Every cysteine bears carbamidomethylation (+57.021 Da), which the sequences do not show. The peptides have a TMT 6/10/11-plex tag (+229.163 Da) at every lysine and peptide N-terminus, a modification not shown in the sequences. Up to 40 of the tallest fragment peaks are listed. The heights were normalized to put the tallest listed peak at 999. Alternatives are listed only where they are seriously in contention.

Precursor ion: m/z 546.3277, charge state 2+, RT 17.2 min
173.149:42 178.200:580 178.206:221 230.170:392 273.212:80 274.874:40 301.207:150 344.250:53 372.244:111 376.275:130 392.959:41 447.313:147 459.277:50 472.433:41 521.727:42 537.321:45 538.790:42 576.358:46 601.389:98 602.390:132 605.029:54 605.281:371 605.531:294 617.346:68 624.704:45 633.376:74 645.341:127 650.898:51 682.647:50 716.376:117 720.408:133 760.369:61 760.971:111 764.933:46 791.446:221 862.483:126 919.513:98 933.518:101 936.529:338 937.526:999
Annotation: y1 (376.275), y2 (447.313), y3 (576.358), y4 (633.376), y5 (720.408), y6 (791.446), b1 (301.207), b2 (372.244), b3 (459.277), b5 (645.341), b6 (716.376), a1 (273.212), a2 (344.250), a5 (617.346), p-H2O++ (537.321), whole tag (230.170)
Proposed sequence: AASGEAK
Chance of being right: 0.90
Modifications: only the fixed ones; Formula: C41[13C]8H84N10[15N]2O15; Monoisotopic mass: 1090.6388 Da; Intensity explained: 33%; Backbone bonds with an ion: 6 of 6; Observed mass: 1090.641 Da; Order not fixed by the main ion series: none

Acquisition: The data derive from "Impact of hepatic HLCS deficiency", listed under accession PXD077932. The sample was prepared from Mus musculus. Experimental condition: run type: fraction series; material: liver; genotype: Hlcs floxed; time: 24 h fasted; tmt mix: eGFP-injected control and iCre-injected Hlcs liver knockout; fraction: 17. The protease used was trypsin. Spectra were acquired by HCD fragmentation; the instrument was Orbitrap Fusion Lumos.